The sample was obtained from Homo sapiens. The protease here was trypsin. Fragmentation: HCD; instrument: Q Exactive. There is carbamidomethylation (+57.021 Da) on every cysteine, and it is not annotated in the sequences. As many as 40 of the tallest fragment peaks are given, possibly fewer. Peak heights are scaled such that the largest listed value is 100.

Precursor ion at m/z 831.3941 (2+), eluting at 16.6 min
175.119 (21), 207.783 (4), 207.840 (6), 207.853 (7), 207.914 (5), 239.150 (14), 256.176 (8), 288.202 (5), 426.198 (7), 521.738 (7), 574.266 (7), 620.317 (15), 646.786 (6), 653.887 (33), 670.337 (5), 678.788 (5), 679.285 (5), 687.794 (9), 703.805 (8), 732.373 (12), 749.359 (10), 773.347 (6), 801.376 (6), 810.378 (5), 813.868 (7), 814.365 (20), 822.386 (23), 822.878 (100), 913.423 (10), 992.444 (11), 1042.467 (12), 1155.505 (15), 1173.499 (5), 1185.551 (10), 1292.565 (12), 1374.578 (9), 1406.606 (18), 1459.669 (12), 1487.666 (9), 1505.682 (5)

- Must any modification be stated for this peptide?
  No, none.

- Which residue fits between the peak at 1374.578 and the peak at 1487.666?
  The observed gap, 113.088, agrees with the residue mass of leucine or isoleucine (L/I), 113.084.

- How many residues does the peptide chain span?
  Length: 13 residues.

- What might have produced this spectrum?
  VRNHYNEEMSNLR
ID confidence: 0.99
Also possible: none close

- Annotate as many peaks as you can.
  175.119: y(1), 239.150: b(2)-NH3, 256.176: b(2), 288.202: y(2), 521.738: b(8)²⁺, 620.317: y(5), 646.786: y(10)²⁺, 670.337: b(5), 678.788: b(11)-H2O²⁺, 679.285: b(11)-NH3²⁺, 687.794: b(11)²⁺, 703.805: y(11)²⁺, 749.359: y(6), 773.347: y(12)-NH3²⁺, 822.386: prec-H2O²⁺, 822.878: prec-NH3²⁺, 913.423: b(7), 992.444: y(8), 1042.467: b(8), 1155.505: y(9), 1173.499: b(9), 1292.565: y(10), 1374.578: b(11), 1406.606: y(11), 1459.669: a(12), 1487.666: b(12)

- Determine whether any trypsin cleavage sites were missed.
  Missed sites: 1, after R2.

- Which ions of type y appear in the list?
  y1, y2, y5, y6, y8, y9, y10 and y11.